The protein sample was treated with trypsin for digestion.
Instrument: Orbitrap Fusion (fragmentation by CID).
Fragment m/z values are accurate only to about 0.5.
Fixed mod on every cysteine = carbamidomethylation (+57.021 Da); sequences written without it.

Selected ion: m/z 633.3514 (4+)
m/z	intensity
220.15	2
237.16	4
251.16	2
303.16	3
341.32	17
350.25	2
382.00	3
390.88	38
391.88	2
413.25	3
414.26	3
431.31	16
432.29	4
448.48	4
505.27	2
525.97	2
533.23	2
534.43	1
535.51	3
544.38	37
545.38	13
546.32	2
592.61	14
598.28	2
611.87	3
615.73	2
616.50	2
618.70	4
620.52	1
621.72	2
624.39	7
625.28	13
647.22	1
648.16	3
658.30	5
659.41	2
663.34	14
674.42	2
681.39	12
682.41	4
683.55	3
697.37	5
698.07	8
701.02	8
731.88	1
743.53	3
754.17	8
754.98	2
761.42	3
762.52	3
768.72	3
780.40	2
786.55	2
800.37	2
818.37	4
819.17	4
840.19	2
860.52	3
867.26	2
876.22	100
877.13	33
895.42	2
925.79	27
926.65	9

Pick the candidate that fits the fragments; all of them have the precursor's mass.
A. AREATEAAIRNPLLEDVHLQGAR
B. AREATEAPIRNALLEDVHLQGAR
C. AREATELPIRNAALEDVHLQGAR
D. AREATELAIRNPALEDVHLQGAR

Option A, AREATEAAIRNPLLEDVHLQGAR. Counting the matched b and y ions gives 28 for A, 24 for B, 23 for C and 24 for D.

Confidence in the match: 99%
Marked peaks: 303.16: y3, 341.32: y6 2+, 390.88: y7 2+, 413.25: y4-H2O, 414.26: y4-NH3, 431.31: y4, 432.29: y4 iso1, 544.38: y5, 545.38: y5 iso1, 592.61: b11 2+, 625.28: y17 3+, 658.30: b6, 659.41: b6 iso1, 663.34: y6-H2O or b18 3+, 674.42: y12 2+, 681.39: y6, 682.41: y6 iso1, 697.37: b13 2+, 754.17: b14 2+, 876.22: b16 2+, 925.79: b17 2+